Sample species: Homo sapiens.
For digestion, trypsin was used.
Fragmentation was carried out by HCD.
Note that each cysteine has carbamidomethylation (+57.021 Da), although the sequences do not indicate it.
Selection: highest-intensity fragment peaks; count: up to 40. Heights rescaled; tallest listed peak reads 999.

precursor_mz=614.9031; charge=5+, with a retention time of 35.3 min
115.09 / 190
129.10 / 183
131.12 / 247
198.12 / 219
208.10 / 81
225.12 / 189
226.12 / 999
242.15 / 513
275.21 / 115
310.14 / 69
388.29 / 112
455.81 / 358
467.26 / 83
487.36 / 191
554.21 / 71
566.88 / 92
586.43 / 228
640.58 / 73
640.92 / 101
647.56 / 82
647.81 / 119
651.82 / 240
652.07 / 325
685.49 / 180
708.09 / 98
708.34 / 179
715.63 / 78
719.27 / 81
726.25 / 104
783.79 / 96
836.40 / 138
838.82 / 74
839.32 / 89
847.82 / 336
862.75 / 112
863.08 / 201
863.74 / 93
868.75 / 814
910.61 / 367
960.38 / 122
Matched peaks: {"y2 +KK": 275.21, "y3 +L": 388.29, "y4 +V": 487.36, "y5 +V": 586.43, "y6 +V": 685.49, "y8 +PQ": 910.61, "y8 2+": 455.81, "y22 3+": 836.40, "y23 3+ +P": 868.75, "b2 +IQ": 242.15, "b4 +PQ": 467.26, "y1-H2O": 129.10, "b2-NH3": 225.12, "internal QP-CO": 198.12, "internal QP": 226.12, "internal PPD": 310.14, "internal PPDED": 554.21}
Top hit: IQPQPPDEDGDHSDKEDEQPQVVVLKK, 0.90
Formula: C131H208N36O49
Theoretical neutral mass: 3069.4891 Da
Cleavages seen: 9 of 26
Source protein: Uncharacterized protein KIAA1143 (KIAA1143, Q96AT1)
Taxon: Homo sapiens
Observed mass: 3069.479 Da
Residues whose order the peaks leave open: I1-Q2, P3-Q4, P6-Q19, P20-Q21